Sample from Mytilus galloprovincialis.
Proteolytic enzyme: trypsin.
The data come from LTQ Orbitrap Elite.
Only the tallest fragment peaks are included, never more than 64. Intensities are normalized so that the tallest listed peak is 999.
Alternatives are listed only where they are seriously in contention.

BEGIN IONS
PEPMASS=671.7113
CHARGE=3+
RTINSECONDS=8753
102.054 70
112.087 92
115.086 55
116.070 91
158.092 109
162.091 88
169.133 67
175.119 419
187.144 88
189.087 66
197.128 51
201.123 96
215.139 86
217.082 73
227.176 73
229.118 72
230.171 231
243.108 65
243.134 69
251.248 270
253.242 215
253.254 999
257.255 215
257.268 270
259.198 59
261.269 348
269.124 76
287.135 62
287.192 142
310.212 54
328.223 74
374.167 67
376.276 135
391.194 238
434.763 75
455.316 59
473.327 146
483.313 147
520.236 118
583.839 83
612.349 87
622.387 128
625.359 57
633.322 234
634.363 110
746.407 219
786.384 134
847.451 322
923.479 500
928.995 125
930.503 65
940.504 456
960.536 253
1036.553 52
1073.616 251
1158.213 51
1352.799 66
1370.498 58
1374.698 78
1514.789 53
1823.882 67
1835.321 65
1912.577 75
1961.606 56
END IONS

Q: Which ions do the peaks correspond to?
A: y1 175.119; y3 391.194; y4 520.236; y5 633.322; y6 746.407; y7 847.451; y8 960.536; y9 1073.616; b1 287.192; b3 483.313; b7 940.504; b9++ 583.839; b10++ 634.363; y1-NH3 158.092; y2-NH3 287.135; y3-NH3 374.167; b4-NH3 622.387; b7-NH3 923.479; b8-NH3 1036.553; b10-H2O++ 625.359; a1 259.198; a3 455.316; int. PV-CO 169.133; int. LT-CO 187.144; int. ES-CO 189.087; int. PV 197.128; int. DI-CO 201.123; int. LT 215.139; int. ES 217.082; int. IL 227.176; int. DI 229.118; int. LE 243.134; int. ILT-H2O 310.212; int. ILT 328.223; imm(E) 102.054; imm(R-NH3) 112.087; tag ion 230.171

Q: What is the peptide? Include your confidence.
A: (tmt)-GPVREGDILTLLESER
Posterior probability: 0.99

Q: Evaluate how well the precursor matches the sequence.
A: The calculated m/z equals 671.7108; accordingly, the error equals +0.8 ppm.

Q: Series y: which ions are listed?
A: y1, y3, y4, y5, y6, y7, y8 and y9.

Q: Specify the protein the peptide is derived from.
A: Small ribosomal subunit protein eS28 (AM593_06463, A0A3L5TR56), residues 59 to 74 (not unique: other genes encoding it, 2).